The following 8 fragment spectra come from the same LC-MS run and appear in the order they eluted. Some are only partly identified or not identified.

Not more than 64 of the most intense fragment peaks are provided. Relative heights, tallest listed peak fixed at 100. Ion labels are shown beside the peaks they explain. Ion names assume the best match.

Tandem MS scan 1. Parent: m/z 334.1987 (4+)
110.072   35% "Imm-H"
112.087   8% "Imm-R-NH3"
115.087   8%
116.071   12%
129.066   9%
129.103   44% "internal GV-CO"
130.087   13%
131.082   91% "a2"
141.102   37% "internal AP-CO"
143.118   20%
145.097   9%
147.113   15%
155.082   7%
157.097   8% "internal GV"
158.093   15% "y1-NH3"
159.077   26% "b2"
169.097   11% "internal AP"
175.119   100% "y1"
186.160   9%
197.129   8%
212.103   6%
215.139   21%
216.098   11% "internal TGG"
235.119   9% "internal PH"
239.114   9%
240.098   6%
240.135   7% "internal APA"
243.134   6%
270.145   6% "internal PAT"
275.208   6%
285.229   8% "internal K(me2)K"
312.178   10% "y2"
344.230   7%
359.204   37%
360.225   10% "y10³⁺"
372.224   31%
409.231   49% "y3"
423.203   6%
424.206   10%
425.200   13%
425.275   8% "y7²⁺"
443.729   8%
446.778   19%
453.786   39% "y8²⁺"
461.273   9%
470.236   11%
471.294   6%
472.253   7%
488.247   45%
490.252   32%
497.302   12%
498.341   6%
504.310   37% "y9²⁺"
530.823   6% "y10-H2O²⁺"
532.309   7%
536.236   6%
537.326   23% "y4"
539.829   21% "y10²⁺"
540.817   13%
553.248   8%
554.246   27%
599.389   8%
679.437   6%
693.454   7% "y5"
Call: SAPATGGVK(me2)KPHR (prob. 0.85)

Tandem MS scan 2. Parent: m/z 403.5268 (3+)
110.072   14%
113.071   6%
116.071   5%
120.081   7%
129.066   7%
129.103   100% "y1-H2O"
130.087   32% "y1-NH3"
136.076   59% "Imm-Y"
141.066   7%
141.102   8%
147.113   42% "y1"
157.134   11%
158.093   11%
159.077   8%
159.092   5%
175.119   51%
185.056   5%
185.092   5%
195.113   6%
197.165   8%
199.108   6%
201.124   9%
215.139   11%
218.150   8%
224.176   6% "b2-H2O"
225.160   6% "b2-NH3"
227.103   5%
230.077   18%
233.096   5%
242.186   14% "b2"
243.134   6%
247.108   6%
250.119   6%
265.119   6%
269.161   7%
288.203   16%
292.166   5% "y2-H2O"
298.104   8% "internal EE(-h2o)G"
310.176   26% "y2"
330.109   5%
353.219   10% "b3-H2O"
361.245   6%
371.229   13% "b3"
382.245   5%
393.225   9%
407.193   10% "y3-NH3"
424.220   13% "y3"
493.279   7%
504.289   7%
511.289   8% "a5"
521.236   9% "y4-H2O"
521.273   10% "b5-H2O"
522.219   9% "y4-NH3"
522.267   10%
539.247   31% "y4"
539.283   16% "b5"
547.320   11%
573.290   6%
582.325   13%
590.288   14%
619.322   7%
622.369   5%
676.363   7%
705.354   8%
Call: KLEE(-h2o)GMDNYK (prob. 0.75); KLE(-h2o)EGMDNYK (prob. 0.10)

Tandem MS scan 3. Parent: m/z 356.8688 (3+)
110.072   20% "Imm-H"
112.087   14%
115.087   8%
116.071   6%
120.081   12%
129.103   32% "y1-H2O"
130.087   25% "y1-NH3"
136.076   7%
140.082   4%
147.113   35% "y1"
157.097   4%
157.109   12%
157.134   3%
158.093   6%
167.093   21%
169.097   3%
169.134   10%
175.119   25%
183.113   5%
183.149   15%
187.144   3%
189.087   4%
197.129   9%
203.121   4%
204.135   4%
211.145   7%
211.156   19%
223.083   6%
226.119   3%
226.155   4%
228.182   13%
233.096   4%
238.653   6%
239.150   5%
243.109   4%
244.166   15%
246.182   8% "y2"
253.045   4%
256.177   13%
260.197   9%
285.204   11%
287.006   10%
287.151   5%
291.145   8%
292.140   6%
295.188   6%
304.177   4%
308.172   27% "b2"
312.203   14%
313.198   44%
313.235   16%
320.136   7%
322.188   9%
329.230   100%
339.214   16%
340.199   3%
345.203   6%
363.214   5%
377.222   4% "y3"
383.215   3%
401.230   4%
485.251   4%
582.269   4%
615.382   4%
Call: IH(cam)PVSTMVK (prob. 0.30); (cam)-IHPVSTMVK (prob. 0.20)

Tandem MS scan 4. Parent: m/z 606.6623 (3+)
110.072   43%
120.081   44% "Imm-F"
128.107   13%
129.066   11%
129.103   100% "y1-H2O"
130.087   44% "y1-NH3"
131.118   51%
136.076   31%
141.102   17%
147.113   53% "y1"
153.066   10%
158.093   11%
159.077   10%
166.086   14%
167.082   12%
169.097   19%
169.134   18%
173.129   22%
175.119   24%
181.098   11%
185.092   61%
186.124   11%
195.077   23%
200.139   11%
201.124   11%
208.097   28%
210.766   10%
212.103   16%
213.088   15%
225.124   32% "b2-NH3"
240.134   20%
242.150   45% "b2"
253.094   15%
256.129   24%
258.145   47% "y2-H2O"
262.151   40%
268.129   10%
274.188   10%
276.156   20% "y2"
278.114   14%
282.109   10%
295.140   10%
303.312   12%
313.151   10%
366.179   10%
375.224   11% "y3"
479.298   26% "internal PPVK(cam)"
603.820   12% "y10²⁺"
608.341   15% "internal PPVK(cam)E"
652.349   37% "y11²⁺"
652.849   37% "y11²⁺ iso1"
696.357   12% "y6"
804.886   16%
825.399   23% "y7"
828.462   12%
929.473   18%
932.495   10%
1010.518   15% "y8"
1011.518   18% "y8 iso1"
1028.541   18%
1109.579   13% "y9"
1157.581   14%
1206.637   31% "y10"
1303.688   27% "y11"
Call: IQTTAPPVK(cam)ESSFVEK (prob. 0.75)

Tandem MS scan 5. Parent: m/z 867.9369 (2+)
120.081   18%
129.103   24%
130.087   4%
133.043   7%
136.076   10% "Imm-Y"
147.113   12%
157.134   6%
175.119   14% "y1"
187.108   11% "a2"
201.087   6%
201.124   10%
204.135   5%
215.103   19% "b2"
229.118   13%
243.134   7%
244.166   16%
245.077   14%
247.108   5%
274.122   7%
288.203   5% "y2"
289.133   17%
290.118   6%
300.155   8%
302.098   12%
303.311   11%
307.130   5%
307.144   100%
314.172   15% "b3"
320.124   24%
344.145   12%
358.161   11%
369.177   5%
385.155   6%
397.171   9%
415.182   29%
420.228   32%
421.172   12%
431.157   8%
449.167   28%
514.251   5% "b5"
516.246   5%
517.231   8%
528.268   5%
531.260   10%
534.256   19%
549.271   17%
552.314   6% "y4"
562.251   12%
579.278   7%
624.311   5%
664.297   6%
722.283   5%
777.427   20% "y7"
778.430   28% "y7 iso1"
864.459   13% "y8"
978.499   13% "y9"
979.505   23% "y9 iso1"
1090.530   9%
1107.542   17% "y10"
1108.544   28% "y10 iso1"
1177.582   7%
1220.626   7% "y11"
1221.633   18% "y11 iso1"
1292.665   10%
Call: VDVEALENSPGATYIR picked at isotope +1 (prob. 0.70)

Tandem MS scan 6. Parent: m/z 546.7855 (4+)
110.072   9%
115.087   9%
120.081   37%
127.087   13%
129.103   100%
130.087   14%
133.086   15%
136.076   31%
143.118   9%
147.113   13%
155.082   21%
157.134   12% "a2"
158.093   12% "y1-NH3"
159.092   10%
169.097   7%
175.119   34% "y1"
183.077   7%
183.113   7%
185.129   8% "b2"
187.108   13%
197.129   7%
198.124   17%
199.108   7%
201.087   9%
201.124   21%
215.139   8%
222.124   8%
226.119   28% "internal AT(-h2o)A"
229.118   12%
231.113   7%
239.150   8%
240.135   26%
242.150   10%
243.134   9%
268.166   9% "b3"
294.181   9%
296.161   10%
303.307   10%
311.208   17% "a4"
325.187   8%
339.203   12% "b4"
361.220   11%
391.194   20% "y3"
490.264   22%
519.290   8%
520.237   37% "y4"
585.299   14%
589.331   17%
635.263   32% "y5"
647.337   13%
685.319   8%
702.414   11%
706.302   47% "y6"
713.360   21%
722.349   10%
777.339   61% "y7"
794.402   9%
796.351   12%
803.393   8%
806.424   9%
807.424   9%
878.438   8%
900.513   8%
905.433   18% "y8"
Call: LAT(-h2o)ALQKLEEAEKAADESER (prob. 0.25); LATALQKLEE(-h2o)AEKAADESER (prob. 0.20); LATALQKLEEAE(-h2o)KAADESER (prob. 0.20); LATALQKLE(-h2o)EAEKAADESER (prob. 0.20)

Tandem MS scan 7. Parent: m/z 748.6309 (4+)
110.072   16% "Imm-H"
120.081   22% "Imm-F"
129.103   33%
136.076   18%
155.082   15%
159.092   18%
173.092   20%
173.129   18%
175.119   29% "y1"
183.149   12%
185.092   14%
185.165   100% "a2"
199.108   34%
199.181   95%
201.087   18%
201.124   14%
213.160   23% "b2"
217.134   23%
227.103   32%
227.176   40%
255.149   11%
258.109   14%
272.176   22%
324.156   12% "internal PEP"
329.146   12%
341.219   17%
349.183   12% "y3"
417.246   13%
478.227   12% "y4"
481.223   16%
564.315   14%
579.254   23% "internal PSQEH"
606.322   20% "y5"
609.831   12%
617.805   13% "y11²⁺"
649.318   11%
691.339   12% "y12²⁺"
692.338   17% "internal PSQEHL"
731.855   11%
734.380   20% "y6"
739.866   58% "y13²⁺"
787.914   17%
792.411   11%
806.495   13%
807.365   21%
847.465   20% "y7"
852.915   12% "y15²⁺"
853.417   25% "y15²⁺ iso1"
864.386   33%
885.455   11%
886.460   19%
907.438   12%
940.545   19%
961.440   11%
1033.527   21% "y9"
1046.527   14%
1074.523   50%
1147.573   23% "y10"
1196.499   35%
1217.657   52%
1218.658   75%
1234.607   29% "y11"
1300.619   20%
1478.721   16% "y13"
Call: VIPSQEHLDGPLPEPFSNGEIQKESSR picked at isotope +1 (prob. 0.99)

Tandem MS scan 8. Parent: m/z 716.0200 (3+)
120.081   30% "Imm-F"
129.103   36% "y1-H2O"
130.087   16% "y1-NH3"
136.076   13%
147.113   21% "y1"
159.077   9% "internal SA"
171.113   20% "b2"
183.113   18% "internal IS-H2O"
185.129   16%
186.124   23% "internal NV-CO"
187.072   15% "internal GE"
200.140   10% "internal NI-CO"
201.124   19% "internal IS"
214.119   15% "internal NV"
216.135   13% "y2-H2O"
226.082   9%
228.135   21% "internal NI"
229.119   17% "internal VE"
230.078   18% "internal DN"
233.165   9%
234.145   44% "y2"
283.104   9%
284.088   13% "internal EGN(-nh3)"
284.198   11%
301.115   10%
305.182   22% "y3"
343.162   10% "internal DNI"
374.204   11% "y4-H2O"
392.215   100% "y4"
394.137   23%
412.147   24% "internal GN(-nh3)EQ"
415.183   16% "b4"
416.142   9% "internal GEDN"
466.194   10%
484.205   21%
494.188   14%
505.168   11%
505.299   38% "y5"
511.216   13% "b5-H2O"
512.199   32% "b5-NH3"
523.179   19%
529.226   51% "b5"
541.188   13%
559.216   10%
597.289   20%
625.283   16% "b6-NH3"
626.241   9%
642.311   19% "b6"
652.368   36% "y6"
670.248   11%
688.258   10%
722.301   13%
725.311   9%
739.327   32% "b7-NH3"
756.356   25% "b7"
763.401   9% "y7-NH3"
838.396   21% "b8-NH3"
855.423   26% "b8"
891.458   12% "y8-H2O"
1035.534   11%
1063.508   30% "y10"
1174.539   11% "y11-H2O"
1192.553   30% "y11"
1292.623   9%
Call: LGEDNINVVEGN(-nh3)EQFISASK (prob. 0.65); LGEDNINVVEGNEQ(-nh3)FISASK (prob. 0.10)

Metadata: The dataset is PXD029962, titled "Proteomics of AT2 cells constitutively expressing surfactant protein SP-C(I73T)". organism=Mus musculus. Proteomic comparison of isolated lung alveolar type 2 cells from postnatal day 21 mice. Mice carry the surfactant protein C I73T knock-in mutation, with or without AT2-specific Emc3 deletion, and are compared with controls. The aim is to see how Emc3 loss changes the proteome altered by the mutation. Experimental condition: strain: C57BL/6J; material: isolated lung alveolar type 2 cells; genotype: wild type (WT/CreERT). Peptides were produced with trypsin as the protease. Instrument and fragmentation method: Q Exactive HF, HCD.